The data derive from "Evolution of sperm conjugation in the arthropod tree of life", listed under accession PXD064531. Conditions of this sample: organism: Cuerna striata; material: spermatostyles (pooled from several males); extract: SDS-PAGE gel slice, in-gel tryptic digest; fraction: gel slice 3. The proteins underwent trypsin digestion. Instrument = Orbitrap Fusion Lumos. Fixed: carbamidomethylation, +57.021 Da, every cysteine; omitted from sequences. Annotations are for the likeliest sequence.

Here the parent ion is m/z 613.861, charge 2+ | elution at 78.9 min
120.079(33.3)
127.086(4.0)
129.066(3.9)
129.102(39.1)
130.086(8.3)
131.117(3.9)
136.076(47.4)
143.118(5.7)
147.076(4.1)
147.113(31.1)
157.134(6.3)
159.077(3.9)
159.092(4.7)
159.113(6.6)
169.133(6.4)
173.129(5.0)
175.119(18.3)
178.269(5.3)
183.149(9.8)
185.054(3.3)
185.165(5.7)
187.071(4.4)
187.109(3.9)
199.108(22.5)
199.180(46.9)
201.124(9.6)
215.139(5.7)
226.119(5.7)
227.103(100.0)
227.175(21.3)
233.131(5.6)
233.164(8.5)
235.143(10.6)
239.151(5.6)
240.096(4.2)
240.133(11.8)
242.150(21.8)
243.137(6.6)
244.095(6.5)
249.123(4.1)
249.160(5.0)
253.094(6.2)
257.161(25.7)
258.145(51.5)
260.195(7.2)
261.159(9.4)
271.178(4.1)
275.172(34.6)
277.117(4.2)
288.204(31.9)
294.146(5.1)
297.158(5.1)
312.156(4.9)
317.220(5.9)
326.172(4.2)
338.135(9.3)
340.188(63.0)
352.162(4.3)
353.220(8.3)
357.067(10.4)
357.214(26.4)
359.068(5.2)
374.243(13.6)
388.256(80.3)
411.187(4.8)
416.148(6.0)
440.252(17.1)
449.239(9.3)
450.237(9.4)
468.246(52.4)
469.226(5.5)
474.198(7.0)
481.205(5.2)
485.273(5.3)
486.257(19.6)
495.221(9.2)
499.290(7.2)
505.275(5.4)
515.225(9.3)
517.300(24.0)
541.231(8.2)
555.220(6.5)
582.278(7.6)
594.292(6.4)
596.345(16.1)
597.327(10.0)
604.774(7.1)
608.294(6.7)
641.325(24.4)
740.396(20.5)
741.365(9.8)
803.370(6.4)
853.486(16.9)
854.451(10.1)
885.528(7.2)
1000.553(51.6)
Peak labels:
147.113,y1
260.195,y2
641.325,y5
740.396,y6
853.486,y7
1000.553,y8
227.175,b2
374.243,b3
129.102,y1-H2O
130.086,y1-NH3
486.257,y4-H2O
312.156,y5-H2O 2+
353.220,b6-H2O 2+
199.180,a2
352.162,int VHD
481.205,int VHDE
495.221,int HDEL
120.079,imm(F)
Suggested sequence: IIFLVHDELK
Assignment confidence: 98%
Mods: none; Chemical formula: C59H95N13O15; Theoretical neutral mass: 1225.7071 Da; Bonds covered: 6 of 9; Source protein: Proteasome subunit alpha type (g.15259, A0A1B6GTG8); Location: 195-204; Order taken from the database: H6-E8